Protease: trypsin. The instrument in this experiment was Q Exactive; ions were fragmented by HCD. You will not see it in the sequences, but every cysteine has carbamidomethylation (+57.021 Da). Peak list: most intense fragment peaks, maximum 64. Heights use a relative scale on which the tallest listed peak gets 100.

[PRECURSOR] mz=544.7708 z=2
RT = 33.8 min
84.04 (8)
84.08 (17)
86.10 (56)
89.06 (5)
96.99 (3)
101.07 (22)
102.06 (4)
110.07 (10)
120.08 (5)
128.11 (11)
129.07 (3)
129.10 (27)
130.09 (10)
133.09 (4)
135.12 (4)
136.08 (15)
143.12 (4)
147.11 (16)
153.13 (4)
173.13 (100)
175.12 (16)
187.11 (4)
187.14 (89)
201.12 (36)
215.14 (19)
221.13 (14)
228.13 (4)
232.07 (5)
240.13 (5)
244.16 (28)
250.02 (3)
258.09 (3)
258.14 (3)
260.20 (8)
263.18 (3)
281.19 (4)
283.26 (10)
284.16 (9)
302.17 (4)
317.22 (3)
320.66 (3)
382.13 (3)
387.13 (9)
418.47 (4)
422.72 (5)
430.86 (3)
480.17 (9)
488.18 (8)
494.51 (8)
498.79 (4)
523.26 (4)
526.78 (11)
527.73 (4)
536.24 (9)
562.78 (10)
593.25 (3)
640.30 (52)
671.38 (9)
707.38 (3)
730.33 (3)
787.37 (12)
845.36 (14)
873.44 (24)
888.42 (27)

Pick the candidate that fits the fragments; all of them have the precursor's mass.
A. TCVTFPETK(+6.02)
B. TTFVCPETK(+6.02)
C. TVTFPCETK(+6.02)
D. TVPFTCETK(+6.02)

C fits best.

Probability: 0.95
Peak identities: 173.13 -> a2+, 640.30 -> y5+, 201.12 -> b2+, 888.42 -> y7+, 787.37 -> y6+, 387.13 -> PCE internal, 284.16 -> b3-H2O+, 488.18 -> PCET internal, 84.04 -> Imm-E-H2O, 120.08 -> Imm-F, 102.06 -> Imm-E, 135.12 -> y1-H2O+, 153.13 -> y1+, 302.17 -> b3+, 320.66 -> y5++